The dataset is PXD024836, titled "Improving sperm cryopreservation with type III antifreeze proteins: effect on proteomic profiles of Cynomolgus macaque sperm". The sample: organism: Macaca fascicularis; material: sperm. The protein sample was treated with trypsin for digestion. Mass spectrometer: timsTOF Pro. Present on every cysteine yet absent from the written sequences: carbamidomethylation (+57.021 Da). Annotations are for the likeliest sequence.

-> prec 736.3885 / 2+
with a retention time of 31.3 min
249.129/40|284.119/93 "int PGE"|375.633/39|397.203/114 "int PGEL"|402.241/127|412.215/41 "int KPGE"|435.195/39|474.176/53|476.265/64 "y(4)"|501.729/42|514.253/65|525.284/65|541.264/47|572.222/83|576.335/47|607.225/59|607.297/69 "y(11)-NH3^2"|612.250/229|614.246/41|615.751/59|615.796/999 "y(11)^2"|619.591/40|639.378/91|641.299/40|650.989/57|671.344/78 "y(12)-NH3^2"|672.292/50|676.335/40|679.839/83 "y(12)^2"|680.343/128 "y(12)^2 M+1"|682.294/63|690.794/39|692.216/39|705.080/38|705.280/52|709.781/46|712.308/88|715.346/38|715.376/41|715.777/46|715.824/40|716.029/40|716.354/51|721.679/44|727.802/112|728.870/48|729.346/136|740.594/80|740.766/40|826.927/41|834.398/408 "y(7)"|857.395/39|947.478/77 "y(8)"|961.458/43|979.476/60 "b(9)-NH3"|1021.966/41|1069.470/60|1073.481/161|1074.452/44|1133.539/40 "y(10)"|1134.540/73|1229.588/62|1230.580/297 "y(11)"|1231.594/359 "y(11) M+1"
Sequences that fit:
1) LKPGELPTCESLK: 0.70